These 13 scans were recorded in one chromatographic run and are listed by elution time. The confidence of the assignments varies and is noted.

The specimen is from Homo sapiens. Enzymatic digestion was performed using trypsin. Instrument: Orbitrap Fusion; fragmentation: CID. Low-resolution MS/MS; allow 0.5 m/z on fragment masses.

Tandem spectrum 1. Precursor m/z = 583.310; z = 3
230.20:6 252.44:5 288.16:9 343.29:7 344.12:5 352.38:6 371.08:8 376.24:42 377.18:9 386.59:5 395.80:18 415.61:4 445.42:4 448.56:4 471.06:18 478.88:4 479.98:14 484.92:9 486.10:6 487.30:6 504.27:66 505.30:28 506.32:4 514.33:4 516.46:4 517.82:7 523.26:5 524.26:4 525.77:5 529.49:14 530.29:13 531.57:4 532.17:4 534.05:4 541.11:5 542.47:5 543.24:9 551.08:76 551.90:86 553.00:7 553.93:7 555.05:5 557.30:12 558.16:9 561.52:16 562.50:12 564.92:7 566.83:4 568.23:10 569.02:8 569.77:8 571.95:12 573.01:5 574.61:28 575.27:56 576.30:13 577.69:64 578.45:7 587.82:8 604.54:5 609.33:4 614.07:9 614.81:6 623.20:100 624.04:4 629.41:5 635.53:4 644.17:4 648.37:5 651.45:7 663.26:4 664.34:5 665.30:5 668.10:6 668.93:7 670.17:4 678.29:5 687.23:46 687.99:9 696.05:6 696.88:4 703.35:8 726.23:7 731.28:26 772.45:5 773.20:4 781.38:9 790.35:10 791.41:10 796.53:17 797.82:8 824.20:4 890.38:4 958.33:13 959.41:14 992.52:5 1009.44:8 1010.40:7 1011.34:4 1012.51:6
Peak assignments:
* 376.24 = y1 +K(+229.16)
* 504.27 = y2 +Q
* 575.27 = y3 +A
* 703.35 = y4 +Q
* 790.35 = y5 +S
* 395.80 = y5++
* 731.28 = y12++
* 288.16 = b2 +MR
* 541.11 = b5 +PGV
* 958.33 = b9
* 623.20 = b12++ +SQA
* 687.23 = b13++ +Q
* 557.30 = y3-H2O
* 479.98 = b9++ or y7-H2O++
* 577.69 = p-H2O+++
* 377.18 = y1 13C
* 505.30 = y2 13C
* 576.30 = y3 13C
Rank 1: MRPGVAC(+57.02)SVSQAQK(+229.16)
Conf.: 99%
Mods: carbamidomethylation on C7 and a TMT 6/10/11-plex tag on K14 | Calculated monoisotopic mass: 1746.9072 Da | From protein: Large ribosomal subunit protein uL6 (RPL9, P32969)

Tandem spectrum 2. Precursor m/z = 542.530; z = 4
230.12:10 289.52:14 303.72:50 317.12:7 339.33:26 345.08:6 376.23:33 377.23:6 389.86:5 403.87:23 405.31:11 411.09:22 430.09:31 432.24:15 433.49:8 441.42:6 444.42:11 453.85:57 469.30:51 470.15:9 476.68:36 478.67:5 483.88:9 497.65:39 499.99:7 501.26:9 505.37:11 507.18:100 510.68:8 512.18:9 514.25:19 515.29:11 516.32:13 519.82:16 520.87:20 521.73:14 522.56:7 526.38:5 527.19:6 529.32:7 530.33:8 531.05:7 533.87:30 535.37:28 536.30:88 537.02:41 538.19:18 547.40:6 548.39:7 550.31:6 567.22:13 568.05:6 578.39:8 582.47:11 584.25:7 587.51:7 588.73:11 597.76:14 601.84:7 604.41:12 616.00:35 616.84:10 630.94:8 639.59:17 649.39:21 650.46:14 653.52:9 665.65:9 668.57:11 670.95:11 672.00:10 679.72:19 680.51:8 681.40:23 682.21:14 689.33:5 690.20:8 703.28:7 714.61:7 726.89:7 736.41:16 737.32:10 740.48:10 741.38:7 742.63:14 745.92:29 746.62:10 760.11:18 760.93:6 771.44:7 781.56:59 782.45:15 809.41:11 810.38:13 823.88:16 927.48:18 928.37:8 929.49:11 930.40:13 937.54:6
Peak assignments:
* 376.23 = y1 +K(+229.16)
* 536.30 = y2 +C(+57.02)
* 649.39 = y3 +I
* 809.41 = y4 +C(+57.02)
* 937.54 = y6 +GA
* 587.51 = y8++ +VH
* 681.40 = y10++ +GM
* 745.92 = y11++ +E
* 781.56 = y12++ +A
* 469.30 = b3 +(+229.16)-APA
* 303.72 = b4++ +H
* 339.33 = b5++ +A
* 403.87 = b6++ +E
* 547.40 = b9++ +GMV
* 616.00 = b10++ +H
* 430.09 = b11+++ +G
* 453.85 = b12+++ +A
* 760.11 = b13++ +C(+57.02)
* 507.18 = b13+++
* 497.65 = b8++ or y11+++
* 377.23 = y1 13C
* 470.15 = b3 13C
Rank 1: (+229.16)-APAHAEGMVHGAC(+57.02)IC(+57.02)K(+229.16)
Conf.: 99%
Mods: a TMT 6/10/11-plex tag on the N-terminus, carbamidomethylation on C13, carbamidomethylation on C15 and a TMT 6/10/11-plex tag on K16 | Calculated monoisotopic mass: 2166.0902 Da | From protein: Laminin subunit beta-2 (LAMB2, P55268)

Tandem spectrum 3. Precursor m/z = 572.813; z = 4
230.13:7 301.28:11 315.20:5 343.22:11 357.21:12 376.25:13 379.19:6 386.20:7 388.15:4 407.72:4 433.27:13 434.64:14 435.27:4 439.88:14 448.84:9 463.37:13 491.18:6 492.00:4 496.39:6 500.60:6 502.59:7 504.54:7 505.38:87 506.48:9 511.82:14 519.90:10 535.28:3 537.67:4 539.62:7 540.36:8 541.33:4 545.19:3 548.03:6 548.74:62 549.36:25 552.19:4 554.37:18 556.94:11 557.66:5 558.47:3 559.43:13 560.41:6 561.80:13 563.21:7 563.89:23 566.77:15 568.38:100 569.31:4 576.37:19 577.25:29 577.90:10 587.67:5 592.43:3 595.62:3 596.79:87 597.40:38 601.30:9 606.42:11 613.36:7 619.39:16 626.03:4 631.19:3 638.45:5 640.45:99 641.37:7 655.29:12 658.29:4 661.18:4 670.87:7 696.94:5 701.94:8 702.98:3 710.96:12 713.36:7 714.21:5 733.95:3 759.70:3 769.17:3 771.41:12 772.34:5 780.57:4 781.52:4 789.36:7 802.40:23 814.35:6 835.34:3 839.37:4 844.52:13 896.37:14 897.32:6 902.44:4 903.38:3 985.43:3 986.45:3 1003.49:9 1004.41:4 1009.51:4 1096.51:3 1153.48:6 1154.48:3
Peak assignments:
* 376.25 = y1 +K(+229.16)
* 433.27 = y2 +G
* 601.30 = y4 +PA
* 301.28 = y4++
* 658.29 = y5 +G
* 771.41 = y6 +P(+15.99)
* 463.37 = y8++ +GP
* 519.90 = y9++ +P(+15.99)
* 596.79 = y11++ +GP
* 640.45 = y12++ +S
* 696.94 = y13++ +I
* 902.44 = y18++
* 388.15 = b2 +(+229.16)-TG
* 655.29 = b5 +PP(+15.99)G
* 839.37 = b7 +PS
* 896.37 = b8 +G
* 1009.51 = b9 +I
* 505.38 = b9++
* 1096.51 = b10 +S
* 548.74 = b10++
* 1153.48 = b11 +G
* 577.25 = b11++
* 710.96 = b14++ +PP(+15.99)G
* 844.52 = b17++ +PP(+15.99)G
* 701.94 = b14-H2O++
* 772.34 = y6 13C
* 897.32 = b8 13C
* 1154.48 = b11 13C
Rank 1: (+229.16)-TGPP(+15.99)GPSGISGPP(+15.99)GPP(+15.99)GPAGK(+229.16)
Conf.: 65%
Close rivals: (+229.16)-TGPP(+15.99)GPSGISGP(+15.99)PGPP(+15.99)GPAGK(+229.16) (5%)
Same sequence; the site is what is uncertain.

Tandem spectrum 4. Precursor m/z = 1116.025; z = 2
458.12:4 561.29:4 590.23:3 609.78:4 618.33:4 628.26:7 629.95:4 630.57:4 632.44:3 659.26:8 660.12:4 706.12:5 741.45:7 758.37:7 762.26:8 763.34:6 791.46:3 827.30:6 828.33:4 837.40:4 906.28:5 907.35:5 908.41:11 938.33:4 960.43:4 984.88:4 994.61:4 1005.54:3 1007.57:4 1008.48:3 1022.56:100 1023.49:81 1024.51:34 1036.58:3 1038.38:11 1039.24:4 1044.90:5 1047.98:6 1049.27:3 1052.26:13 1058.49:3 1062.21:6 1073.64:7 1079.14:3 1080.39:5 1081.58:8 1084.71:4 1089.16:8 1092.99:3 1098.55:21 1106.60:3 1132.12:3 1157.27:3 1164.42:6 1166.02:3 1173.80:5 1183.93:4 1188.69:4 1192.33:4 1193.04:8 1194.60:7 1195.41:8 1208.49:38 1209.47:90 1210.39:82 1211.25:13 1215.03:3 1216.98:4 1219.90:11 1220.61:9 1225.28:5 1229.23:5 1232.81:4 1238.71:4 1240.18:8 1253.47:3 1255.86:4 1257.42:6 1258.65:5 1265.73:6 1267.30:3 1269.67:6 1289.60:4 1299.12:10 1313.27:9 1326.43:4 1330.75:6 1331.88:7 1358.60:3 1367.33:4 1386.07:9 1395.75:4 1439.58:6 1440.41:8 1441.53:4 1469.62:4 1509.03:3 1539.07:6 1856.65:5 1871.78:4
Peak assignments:
* 618.33 = y4
* 1022.56 = y8
* 1194.60 = y10 +GD
* 1439.58 = y12 +NM
* 791.46 = b7
* 1036.58 = b9 +NM
* 1208.49 = b11 +GD
* 908.41 = y7-NH3
* 1005.54 = y8-NH3
* 632.44 = a6
* 1023.49 = y8 13C
Rank 1: (+229.16)-MGGGGAMNMGDPYGSGGQK(+229.16) picked at isotope +1
Conf.: 65%
Close rivals: (+229.16)-MGGGGAMN(+0.98)MGDPYGSGGQK(+229.16) (15%)
The extra dalton could be deamidation or an isotope peak.

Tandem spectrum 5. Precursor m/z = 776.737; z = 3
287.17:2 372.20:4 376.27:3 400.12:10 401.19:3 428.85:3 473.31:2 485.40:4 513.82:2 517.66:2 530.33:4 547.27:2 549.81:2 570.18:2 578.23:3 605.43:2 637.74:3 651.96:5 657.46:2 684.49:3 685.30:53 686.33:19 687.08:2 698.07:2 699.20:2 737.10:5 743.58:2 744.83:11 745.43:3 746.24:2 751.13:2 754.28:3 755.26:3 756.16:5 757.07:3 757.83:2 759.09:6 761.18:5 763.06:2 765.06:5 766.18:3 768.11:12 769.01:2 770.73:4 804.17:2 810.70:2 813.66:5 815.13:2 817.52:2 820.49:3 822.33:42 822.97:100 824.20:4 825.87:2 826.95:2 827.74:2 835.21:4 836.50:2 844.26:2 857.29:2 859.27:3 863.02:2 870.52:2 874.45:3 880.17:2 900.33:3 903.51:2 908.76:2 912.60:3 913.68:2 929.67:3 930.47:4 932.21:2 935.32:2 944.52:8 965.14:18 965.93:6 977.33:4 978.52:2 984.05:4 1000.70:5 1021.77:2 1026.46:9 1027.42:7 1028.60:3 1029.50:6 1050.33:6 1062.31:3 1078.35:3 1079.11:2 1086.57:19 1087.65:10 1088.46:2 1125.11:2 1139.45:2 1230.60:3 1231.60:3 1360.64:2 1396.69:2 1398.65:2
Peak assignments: -
Rank 1: no peptide assigned

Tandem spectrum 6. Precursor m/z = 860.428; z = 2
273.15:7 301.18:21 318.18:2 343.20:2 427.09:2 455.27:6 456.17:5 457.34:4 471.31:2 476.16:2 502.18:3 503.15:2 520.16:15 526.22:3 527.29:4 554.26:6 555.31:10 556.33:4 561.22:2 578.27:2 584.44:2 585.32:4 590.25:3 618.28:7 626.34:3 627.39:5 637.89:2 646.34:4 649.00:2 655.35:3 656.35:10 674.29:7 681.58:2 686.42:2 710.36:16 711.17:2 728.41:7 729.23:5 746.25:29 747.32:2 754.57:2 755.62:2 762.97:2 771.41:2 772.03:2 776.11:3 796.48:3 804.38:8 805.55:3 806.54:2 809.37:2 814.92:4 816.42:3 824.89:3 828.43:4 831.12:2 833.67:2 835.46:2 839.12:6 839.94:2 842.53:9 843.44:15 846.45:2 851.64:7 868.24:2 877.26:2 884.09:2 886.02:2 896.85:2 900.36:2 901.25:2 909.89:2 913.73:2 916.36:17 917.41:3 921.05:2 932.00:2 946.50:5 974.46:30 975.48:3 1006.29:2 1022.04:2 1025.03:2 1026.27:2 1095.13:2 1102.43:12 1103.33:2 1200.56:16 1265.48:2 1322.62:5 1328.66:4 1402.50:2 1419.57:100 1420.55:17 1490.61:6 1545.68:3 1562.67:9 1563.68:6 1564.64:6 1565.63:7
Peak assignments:
* 520.16 = y4
* 746.25 = y6 +PE
* 916.36 = y8 +GL
* 1102.43 = y9 +W
* 1265.48 = y10 +Y
* 1322.62 = y11 +G
* 1419.57 = y12 +P
* 710.36 = y12++
* 301.18 = b1 +(+229.16)-A
* 455.27 = b3 +PG
* 618.28 = b4 +Y
* 804.38 = b5 +W
* 974.46 = b7 +GL
* 1200.56 = b9 +PE
* 1328.66 = b10 +Q
* 1545.68 = b12 +GC(+57.02)
* 502.18 = y4-H2O
* 1402.50 = y12-NH3
* 843.44 = b6-H2O
* 273.15 = a1
* 590.25 = a4
* 946.50 = a7
* 747.32 = y6 13C
* 805.55 = b5 13C
* 917.41 = y8 13C
* 975.48 = b7 13C
* 1103.33 = y9 13C
* 1420.55 = y12 13C
Rank 1: (+229.16)-APGYWGLPEQGC(+57.02)R
Conf.: 99%
Mods: a TMT 6/10/11-plex tag on the N-terminus and carbamidomethylation on C12 | Calculated monoisotopic mass: 1718.8402 Da | From protein: Laminin subunit alpha-5 (LAMA5, O15230)

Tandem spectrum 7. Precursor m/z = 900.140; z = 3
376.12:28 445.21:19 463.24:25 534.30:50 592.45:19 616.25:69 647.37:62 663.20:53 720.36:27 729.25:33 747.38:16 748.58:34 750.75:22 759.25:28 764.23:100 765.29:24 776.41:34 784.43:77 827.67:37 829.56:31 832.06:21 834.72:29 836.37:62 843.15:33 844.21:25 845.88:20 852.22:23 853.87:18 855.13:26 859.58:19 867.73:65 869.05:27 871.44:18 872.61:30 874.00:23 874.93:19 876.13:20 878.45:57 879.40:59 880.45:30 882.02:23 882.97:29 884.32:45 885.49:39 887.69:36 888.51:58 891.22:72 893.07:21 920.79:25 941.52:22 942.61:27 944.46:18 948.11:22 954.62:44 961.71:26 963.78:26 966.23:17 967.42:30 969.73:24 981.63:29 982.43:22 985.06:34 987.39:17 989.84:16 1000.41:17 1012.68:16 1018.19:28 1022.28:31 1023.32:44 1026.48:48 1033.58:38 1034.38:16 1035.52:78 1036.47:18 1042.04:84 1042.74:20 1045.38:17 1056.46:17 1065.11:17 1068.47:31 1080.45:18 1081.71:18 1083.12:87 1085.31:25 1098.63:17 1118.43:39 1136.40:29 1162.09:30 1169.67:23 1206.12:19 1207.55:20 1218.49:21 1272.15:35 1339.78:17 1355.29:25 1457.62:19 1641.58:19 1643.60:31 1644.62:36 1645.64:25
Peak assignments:
* 376.12 = y1 +K(+229.16)
* 463.24 = y2 +S
* 534.30 = y3 +A
* 647.37 = y4 +L
* 784.43 = y5 +H
* 954.62 = y7 +GL
* 1068.47 = y8 +N
* 878.45 = y14++
* 1042.04 = y17++ +INT
* 616.25 = b4
* 729.25 = b5 +I
* 944.46 = b7 +NT
* 1218.49 = b9 +C(+57.02)N
* 759.25 = b12++ +QNG
* 1026.48 = b17++
* 1083.12 = b18++ +L
* 1118.43 = b19++ +A
* 1162.09 = b20++ +S
* 445.21 = y2-H2O
* 869.05 = y14-H2O++
Rank 1: (+229.16)-N(+0.98)GVDINTC(+57.02)NQNGLNGLHLASK(+229.16)
Conf.: 95%
Mods: a TMT 6/10/11-plex tag on the N-terminus, deamidation on N1, carbamidomethylation on C8 and a TMT 6/10/11-plex tag on K21 | Calculated monoisotopic mass: 2697.3910 Da | From protein: Ankyrin-1 (ANK1, P16157)

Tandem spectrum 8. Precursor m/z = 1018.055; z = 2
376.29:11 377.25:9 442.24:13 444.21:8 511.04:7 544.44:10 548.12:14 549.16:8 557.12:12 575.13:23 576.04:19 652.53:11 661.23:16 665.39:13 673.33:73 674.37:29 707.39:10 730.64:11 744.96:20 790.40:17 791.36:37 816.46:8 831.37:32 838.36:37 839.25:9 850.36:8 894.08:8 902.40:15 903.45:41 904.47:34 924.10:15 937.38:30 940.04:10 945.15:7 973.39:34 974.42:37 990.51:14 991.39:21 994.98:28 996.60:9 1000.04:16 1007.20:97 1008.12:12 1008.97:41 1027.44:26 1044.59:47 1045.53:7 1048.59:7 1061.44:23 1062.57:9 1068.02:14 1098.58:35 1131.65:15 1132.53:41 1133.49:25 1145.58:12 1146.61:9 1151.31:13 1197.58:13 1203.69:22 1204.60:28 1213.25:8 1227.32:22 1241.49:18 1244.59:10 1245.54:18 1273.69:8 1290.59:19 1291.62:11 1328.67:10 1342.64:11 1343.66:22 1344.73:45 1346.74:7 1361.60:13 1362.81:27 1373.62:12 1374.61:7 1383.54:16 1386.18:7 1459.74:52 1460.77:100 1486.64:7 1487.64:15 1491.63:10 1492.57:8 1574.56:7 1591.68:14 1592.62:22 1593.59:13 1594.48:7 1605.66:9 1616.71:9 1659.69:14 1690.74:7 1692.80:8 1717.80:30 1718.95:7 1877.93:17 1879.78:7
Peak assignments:
* 376.29 = y1 +K(+229.16)
* 673.33 = y4 +PAE
* 831.37 = y6 +SA
* 902.40 = y7 +A
* 973.39 = y8 +A
* 1044.59 = y9 +A
* 1131.65 = y10 +S
* 1244.59 = y11 +L
* 1373.62 = y12 +E
* 1486.64 = y13 +L
* 791.36 = b5
* 991.39 = b7 +LS
* 1204.60 = b10 +AAA
* 1362.81 = b12 +SA
* 1459.74 = b13 +P
* 1659.69 = b15 +AE
* 974.42 = b7-NH3
* 1273.69 = b11-H2O
* 1344.73 = b12-H2O
* 1008.97 = p-H2O++
* 674.37 = y4 13C
* 1374.61 = y12 13C
Rank 1: (+229.16)-GN(+0.98)FLELSAAASAPAEK(+229.16)
Conf.: 45%

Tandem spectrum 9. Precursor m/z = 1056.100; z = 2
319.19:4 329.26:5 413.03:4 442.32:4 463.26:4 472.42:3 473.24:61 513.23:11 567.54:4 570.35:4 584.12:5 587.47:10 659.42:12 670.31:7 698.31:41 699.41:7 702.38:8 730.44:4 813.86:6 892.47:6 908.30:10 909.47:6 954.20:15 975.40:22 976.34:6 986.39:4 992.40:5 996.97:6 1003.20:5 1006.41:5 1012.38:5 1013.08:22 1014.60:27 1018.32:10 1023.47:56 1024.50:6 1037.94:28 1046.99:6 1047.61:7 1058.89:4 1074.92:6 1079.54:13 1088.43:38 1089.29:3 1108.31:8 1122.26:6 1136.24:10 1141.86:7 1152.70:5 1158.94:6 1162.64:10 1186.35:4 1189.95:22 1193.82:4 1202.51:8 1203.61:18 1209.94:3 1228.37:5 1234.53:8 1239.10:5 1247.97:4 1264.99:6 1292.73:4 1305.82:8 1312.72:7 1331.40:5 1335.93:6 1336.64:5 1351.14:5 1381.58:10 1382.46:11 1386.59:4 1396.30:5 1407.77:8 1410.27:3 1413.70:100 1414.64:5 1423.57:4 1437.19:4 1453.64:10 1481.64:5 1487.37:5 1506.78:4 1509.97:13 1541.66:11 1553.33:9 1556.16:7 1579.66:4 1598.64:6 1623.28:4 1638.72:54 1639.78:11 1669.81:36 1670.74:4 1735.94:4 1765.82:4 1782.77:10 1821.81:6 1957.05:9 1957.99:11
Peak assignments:
* 473.24 = y2 +PK(+229.16)
* 659.42 = y4 +GE
* 730.44 = y5 +A
* 975.40 = y7 +NM
* 1088.43 = y8 +I
* 1203.61 = y9 +D
* 1413.70 = y11 +PL
* 1541.66 = y12 +Q
* 1598.64 = y13 +G
* 1669.81 = y14 +A
* 1782.77 = y15 +I
* 329.26 = b1 +(+229.16)-V
* 442.32 = b2 +I
* 513.23 = b3 +A
* 570.35 = b4 +G
* 698.31 = b5 +Q
* 908.30 = b7 +PL
* 1023.47 = b8 +D
* 1381.58 = b11 +INM
* 1638.72 = b14 +AGE
* 1735.94 = b15 +P
* 1765.82 = y15-NH3
* 1006.41 = b8-NH3
* 670.31 = a5
* 1046.99 = p-H2O++
* 699.41 = b5 13C
* 909.47 = b7 13C
* 976.34 = y7 13C
* 1024.50 = b8 13C
* 1089.29 = y8 13C
* 1382.46 = b11 13C
* 1414.64 = y11 13C
* 1639.78 = b14 13C
* 1670.74 = y14 13C
Rank 1: (+229.16)-VIAGQPLDINMAGEPK(+229.16)
Conf.: 99%
Mods: a TMT 6/10/11-plex tag on the N-terminus and a TMT 6/10/11-plex tag on K16 | Calculated monoisotopic mass: 2110.1862 Da | From protein: RNA-binding Raly-like protein (RALYL, Q86SE5)

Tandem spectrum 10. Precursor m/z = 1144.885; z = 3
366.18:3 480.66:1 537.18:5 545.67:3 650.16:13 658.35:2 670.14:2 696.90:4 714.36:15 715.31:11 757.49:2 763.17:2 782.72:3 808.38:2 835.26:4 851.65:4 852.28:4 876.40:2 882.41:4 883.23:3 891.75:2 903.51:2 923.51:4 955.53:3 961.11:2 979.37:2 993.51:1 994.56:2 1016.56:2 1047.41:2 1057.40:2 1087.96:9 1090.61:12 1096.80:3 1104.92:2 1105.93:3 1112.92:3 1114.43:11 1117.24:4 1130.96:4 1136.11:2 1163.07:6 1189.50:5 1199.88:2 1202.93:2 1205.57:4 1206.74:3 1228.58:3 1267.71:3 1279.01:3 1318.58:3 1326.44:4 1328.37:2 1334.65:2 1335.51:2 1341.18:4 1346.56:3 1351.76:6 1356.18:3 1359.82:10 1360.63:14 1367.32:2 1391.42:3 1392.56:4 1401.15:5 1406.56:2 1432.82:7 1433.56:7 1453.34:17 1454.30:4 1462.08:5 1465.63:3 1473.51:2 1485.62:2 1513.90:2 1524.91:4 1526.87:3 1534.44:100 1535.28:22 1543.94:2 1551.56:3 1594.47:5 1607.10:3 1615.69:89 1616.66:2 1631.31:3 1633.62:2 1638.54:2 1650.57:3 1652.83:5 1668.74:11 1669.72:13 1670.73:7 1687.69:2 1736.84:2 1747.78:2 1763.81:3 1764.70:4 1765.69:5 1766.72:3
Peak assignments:
* 852.28 = y7
* 923.51 = y8 +A
* 1485.62 = y13
* 1669.72 = y15 +PS
* 1114.43 = y20++
* 1228.58 = y22++ +LD
* 1279.01 = y23++ +T
* 1465.63 = y26++ +FPE
* 650.16 = b4
* 876.40 = b6 +PE
* 1090.61 = b8 +TL
* 1205.57 = b9 +D
* 1763.81 = b14
* 882.41 = b14++
* 1359.82 = b23++
* 1206.74 = b9 13C
* 1670.73 = y15 13C
Rank 1: (+229.16)-AAMFPETLDEGMQIPSTQFDAAHPTN(+0.98)VQR
Conf.: 50%
Close rivals: (+229.16)-AAMFPETLDEGMQIPSTQFDAAHPTNVQ(+0.98)R (35%); (+229.16)-AAMFPETLDEGMQIPSTQ(+0.98)FDAAHPTNVQR (10%)
Same sequence; the site is what is uncertain.
From protein: Catenin beta-1 (CTNNB1, P35222)

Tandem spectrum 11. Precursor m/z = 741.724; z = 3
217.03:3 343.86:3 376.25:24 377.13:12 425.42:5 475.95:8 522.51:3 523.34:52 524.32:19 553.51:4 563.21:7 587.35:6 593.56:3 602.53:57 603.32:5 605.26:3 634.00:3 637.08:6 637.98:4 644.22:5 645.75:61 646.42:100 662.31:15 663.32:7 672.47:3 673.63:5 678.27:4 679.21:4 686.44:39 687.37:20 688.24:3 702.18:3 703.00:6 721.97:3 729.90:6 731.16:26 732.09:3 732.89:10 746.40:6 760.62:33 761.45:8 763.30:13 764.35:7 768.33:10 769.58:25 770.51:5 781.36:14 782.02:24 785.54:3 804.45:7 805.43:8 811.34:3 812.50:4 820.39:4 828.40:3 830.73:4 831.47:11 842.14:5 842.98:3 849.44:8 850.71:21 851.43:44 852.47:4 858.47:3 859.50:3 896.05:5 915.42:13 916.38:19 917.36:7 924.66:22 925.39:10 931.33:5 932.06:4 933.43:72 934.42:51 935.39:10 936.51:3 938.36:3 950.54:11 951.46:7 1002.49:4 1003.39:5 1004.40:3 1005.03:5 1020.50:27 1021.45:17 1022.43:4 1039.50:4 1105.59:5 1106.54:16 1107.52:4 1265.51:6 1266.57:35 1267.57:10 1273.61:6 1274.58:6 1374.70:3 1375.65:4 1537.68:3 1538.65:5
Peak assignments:
* 376.25 = y1 +K(+229.16)
* 523.34 = y2 +F
* 686.44 = y3 +Y
* 849.44 = y4 +Y
* 950.54 = y5 +T
* 1106.54 = y7 +GV
* 602.53 = y8++ +P
* 645.75 = y9++ +S
* 731.16 = y11++ +GL
* 781.36 = y12++ +T
* 563.21 = b5
* 662.31 = b6 +V
* 763.30 = b7 +T
* 820.39 = b8 +G
* 933.43 = b9 +L
* 1020.50 = b10 +S
* 1273.61 = b13 +PGV
* 1374.70 = b14 +T
* 1537.68 = b15 +Y
* 769.58 = b15++
* 850.71 = b16++ +Y
* 924.66 = b17++ +F
* 746.40 = b7-NH3
* 1002.49 = b10-H2O
* 760.62 = b15-H2O++
* 915.42 = b9-H2O or b17-H2O++
* 524.32 = y2 13C
* 663.32 = b6 13C
* 687.37 = y3 13C
* 764.35 = b7 13C
* 934.42 = b9 13C
* 951.46 = y5 13C
* 1021.45 = b10 13C
* 1107.52 = y7 13C
* 1274.58 = b13 13C
Rank 1: NTFAEVTGLSPGVTYYFK(+229.16)
Conf.: 99%
Mods: a TMT 6/10/11-plex tag on K18 | Calculated monoisotopic mass: 2222.1462 Da | From protein: Fibronectin (FN1, P02751)

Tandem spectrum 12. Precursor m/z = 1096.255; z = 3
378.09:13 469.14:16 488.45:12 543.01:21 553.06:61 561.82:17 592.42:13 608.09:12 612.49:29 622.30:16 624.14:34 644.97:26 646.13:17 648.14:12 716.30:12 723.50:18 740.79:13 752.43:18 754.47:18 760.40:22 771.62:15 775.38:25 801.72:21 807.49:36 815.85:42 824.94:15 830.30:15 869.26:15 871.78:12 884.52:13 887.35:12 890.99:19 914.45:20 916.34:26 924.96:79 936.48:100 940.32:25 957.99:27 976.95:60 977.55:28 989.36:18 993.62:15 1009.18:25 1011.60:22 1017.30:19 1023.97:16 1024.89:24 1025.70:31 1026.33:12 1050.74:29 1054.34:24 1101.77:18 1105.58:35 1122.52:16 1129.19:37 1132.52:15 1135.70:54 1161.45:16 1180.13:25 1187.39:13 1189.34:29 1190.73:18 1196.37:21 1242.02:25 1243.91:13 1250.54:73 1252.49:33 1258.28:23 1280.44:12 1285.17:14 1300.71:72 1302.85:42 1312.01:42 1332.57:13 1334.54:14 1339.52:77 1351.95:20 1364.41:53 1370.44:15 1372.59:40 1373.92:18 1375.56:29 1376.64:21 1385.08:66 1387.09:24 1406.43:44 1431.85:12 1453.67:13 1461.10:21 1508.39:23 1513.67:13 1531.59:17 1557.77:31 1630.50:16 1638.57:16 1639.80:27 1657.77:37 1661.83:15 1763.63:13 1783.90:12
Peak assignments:
* 612.49 = y3 +HVK(+229.16)
* 936.48 = y6 +PVQ
* 553.06 = y8++ +PA
* 1132.52 = y17++
* 1122.52 = b8
* 1250.54 = b9 +Q
* 976.95 = b14++
* 1406.43 = b22++
* 723.50 = y4-NH3
* 1025.70 = b15-H2O++
Rank 1: (+229.16)-DLQNPIIVQLC(+57.02)DQWDNPAPVQHVK(+229.16) picked at isotope +1
Conf.: 65%
Close rivals: (+229.16)-DLQNPIIVQLC(+57.02)DQ(+0.98)WDNPAPVQHVK(+229.16) (20%)
The extra dalton could be deamidation or an isotope peak.
From protein: Structural maintenance of chromosomes flexible hinge domain-containing protein 1 (SMCHD1, A6NHR9)

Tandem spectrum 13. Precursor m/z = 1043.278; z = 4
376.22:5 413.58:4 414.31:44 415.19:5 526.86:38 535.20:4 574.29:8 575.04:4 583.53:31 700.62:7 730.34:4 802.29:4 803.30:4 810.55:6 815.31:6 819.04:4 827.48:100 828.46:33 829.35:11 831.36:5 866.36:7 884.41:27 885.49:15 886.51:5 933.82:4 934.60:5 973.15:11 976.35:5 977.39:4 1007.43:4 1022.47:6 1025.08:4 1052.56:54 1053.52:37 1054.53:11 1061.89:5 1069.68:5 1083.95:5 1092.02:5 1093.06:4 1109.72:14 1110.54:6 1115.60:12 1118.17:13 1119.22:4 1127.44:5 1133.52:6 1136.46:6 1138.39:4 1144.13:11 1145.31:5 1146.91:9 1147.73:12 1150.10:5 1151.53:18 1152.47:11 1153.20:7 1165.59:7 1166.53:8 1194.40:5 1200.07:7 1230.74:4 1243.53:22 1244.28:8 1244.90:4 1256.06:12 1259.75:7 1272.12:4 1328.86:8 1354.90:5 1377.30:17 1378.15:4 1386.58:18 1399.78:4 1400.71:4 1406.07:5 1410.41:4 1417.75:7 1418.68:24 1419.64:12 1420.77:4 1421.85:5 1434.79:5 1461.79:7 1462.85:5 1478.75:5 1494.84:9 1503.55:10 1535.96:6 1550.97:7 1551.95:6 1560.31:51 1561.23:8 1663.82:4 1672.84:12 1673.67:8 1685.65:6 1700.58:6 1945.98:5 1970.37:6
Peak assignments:
* 376.22 = y1 +K(+229.16)
* 730.34 = y4 +PQE
* 827.48 = y5 +P
* 1052.56 = y7 +PQ
* 526.86 = y7++
* 1165.59 = y8 +L
* 583.53 = y8++
* 1399.78 = y10 +SF
* 831.36 = y12++ +DF
* 1109.72 = y18++
* 1243.53 = y21++ +PP(+15.99)G
* 1461.79 = y26++
* 574.29 = b4
* 884.41 = b8
* 1151.53 = b11 +P(+15.99)PG
* 1418.68 = b14 +PP(+15.99)G
* 1153.20 = b24++
* 1386.58 = b28++
* 1503.55 = b30++ +SF
* 1147.73 = y8-H2O
* 866.36 = b8-H2O
* 1133.52 = b11-H2O
* 1400.71 = b14-H2O
* 1144.13 = b24-H2O++
* 414.31 = y5++ or b7++
* 828.46 = y5 13C
* 885.49 = b8 13C
* 1053.52 = y7 13C
* 1152.47 = b11 13C
* 1419.64 = b14 13C
Rank 1: (+229.16)-TGDAGPVGP(+15.99)PGPP(+15.99)GPP(+15.99)GPP(+15.99)GPPSAGFDFSFLPQPPQEK(+229.16)
Conf.: 25%
Close rivals: (+229.16)-TGDAGPVGPP(+15.99)GPP(+15.99)GPP(+15.99)GP(+15.99)PGPPSAGFDFSFLPQPPQEK(+229.16) (15%)
Same sequence; the site is what is uncertain.